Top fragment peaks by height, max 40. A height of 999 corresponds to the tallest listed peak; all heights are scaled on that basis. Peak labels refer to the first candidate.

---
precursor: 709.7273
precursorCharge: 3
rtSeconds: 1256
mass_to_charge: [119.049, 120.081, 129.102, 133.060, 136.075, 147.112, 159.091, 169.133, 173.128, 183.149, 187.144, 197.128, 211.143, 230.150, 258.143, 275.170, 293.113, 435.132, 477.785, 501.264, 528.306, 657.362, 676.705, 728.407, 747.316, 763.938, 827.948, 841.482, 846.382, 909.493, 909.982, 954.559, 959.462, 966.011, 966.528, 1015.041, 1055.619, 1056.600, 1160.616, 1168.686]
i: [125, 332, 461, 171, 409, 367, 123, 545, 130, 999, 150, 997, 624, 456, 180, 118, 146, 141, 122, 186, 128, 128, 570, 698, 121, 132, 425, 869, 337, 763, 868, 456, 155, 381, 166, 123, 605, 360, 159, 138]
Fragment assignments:
129.102  y_1-H2O
136.075  immonium Y
147.112  y_1
169.133  a_2
183.149  int(PL-CO)
197.128  b_2
211.143  int(PL)
258.143  y_2-NH3
275.170  y_2
293.113  int(YE)
477.785  y_8++
501.264  y_4
528.306  y_9++
657.362  y_5
728.407  y_6
747.316  int(PLYEED)
827.948  y_14++
841.482  y_7
846.382  b_7
909.493  y_15++
954.559  y_8
959.462  b_8
966.011  y_16++
1055.619  y_9
1168.686  y_10
Assignment: VPLYEEDLLTILARPEQK (confidence 99%)
Modifications: none | Formula: C97H159N23O30 | Precursor error: -1.1 ppm | Explained intensity: 72% | Cleavages seen: 13 of 17 | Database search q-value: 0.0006 | Source protein: WD40 repeat-containing protein (DDB_G0293070, Q54CB5) | Position in protein: 1264-1281 | Species: Dictyostelium discoideum

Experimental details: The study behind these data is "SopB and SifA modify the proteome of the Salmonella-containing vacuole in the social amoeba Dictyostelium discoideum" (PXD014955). Species in the dataset: Dictyostelium discoideum and Salmonella enterica subsp. enterica serovar Typhimurium str. 14028S. Recorded for this sample: fraction: gel slice 2. Protease for the digest: trypsin. Data were collected with HCD fragmentation on Q Exactive.